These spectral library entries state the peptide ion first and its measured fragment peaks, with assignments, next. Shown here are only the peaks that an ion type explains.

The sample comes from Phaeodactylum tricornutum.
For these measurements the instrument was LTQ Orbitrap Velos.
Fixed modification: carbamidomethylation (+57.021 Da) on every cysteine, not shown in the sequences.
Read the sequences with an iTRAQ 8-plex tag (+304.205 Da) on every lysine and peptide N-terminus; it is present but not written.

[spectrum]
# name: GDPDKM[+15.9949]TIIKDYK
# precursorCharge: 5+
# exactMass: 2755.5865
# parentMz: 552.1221
Product m/z;relative abundance;label
136.076;6;imm Y
213.087;15;DP internal
305.215;12;cleaved tag
362.235;7;b1
451.316;29;y1
477.259;99;b2
548.332;8;DK internal
561.322;84;b5++
581.356;54;y4++
614.379;19;y2
634.840;12;b6++
637.898;100;y5++
645.385;4;PDK internal
661.417;8;IKD internal
676.359;20;b7-H2O++
685.365;12;b7++
689.340;21;b4
690.092;6;y9+++
694.440;24;y6++
729.407;21;y3
741.909;8;b8++
744.964;20;y7++
Conf.: 99%

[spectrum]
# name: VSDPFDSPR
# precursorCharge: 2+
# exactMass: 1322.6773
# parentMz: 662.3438
Product m/z;relative abundance;label
112.086;5;imm R-NH3
157.097;7;SP-CO internal
158.091;10;y1-NH3
175.118;31;y1
185.091;5;SP internal
217.132;11;PF-CO internal
245.128;8;PF internal
255.144;36;y2-NH3
272.171;21;y2
305.210;11;cleaved tag
341.190;3;y3-H2O
342.173;7;y3-NH3
359.202;64;y3
360.154;16;DPF internal
404.277;17;b1
447.187;11;SDPF internal
474.229;7;y4
491.310;4;b2
606.335;23;b3
621.298;8;y5
700.339;5;y6-H2O
701.317;5;y6-NH3
718.348;100;y6
Conf.: 99%

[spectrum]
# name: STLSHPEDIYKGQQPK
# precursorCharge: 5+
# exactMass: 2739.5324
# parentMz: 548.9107
Product m/z;relative abundance;label
101.071;15;imm Q
110.071;21;imm H
136.075;62;imm Y
186.087;20;GQ internal
274.687;39;y2++
305.215;10;cleaved tag
342.129;15;PED internal
406.731;8;b5-H2O++
415.734;10;b5++
451.314;34;y1
455.213;6;PEDI internal
528.781;10;b7++
586.295;100;b8++
627.347;88;b11+++
642.838;90;b9++
646.354;36;b12+++
659.399;11;y3-NH3
675.391;9;b4-H2O
689.041;28;b13+++
689.375;39;b13+++ iso1
693.405;19;b4
724.372;15;b10++
731.726;9;b14+++
802.468;9;a5
812.451;8;b5-H2O
830.464;26;b5
1050.573;6;PEDIYK internal
Conf.: 99%

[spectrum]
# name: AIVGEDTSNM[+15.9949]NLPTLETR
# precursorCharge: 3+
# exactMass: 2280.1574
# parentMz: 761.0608
Product m/z;relative abundance;label
262.085;8;NM[+15.9949] internal
276.167;15;y2
358.701;11;y6++
376.248;11;b1
405.210;8;y3
441.235;3;PTLE internal
489.331;23;b2
518.293;5;y4
588.399;20;b3
619.343;6;y5
698.391;4;y6-H2O
716.395;100;y6
774.466;7;b5
775.460;4;b5 iso1
829.476;10;y7
889.489;17;b6
943.521;15;y8
1059.559;6;b8-H2O
1077.568;7;b8
1191.609;5;b9
Conf.: 99%

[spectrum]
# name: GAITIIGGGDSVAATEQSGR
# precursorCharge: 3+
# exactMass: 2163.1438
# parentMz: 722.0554
Product m/z;relative abundance;label
175.120;4;y1
203.066;5;DS internal
232.141;3;y2
260.089;4;GDS internal
287.099;12;GGGD internal
317.108;4;GGDS internal
319.173;4;y3
362.234;3;b1
433.268;10;b2
447.231;19;y4
546.352;23;b3
576.274;15;y5
629.390;33;b4-H2O
647.400;49;b4
677.322;36;y6
730.351;3;y7-H2O
732.491;5;a5
742.474;19;b5-H2O
748.359;49;y7
760.485;64;b5
801.386;7;y8-H2O
819.396;100;y8
873.568;41;b6
918.464;17;y9
930.589;12;b7
987.607;5;b8
1005.499;18;y10
1044.631;4;b9
1120.530;6;y11
1159.663;7;b10
1177.551;8;y12
1228.679;17;b11-H2O
1234.563;14;y13
1246.693;8;b11
1273.570;5;y14-H2O
1291.586;38;y14
1404.676;7;y15
Conf.: 99%